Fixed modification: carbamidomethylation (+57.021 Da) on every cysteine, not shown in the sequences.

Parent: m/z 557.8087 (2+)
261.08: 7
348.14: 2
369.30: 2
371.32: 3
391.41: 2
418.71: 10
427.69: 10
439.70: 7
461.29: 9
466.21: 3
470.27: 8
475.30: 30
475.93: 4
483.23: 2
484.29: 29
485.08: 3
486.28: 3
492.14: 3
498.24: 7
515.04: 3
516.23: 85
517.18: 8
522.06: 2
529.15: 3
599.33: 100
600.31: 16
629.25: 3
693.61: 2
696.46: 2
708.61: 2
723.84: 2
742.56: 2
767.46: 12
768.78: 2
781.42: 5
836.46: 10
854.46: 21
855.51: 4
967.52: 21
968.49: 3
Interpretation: DTRLLPASLE
Probability: 99%
Modified residues: none; Elemental formula: C48H83N13O17; Monoisotopic mass: 1113.6030 Da; Matched intensity: 85%; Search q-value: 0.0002; From protein: mRNA 3'-end-processing protein rna14 (rna14, O14233); Protein positions: 648-657; Taxon: Schizosaccharomyces pombe; Neutral mass: 1113.603 Da
Marked peaks:
261.08: 7 "y_2"
348.14: 2 "y_3"
369.30: 2 "?"
371.32: 3 "?"
391.41: 2 "?"
418.71: 10 "b_8-H2O²⁺"
427.69: 10 "b_8²⁺"
439.70: 7 "?"
461.29: 9 "?"
466.21: 3 "?"
470.27: 8 "?"
475.30: 30 "b_9-H2O²⁺"
475.93: 4 "?"
483.23: 2 "?"
484.29: 29 "b_9²⁺"
485.08: 3 "?"
486.28: 3 "b_4"
492.14: 3 "?"
498.24: 7 "y_5-H2O"
515.04: 3 "?"
516.23: 85 "y_5"
517.18: 8 "y_5+i"
522.06: 2 "?"
529.15: 3 "?"
599.33: 100 "b_5"
600.31: 16 "b_5+i"
629.25: 3 "y_6"
693.61: 2 "?"
696.46: 2 "b_6"
708.61: 2 "?"
723.84: 2 "?"
742.56: 2 "?"
767.46: 12 "b_7"
768.78: 2 "?"
781.42: 5 "?"
836.46: 10 "b_8-H2O"
854.46: 21 "b_8"
855.51: 4 "b_8+i"
967.52: 21 "b_9"
968.49: 3 "b_9+i"

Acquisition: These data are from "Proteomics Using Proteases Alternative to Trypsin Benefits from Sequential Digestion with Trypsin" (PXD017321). Organism: Schizosaccharomyces pombe OY26. Sample details: strain: oy26; material: whole cell lysate; extract: in-gel digest with GluC. Cleavage enzyme: Glu-C. Recorded with CID fragmentation (instrument: LTQ Orbitrap Elite). Fragment masses are of low resolution, good to about 0.5 m/z.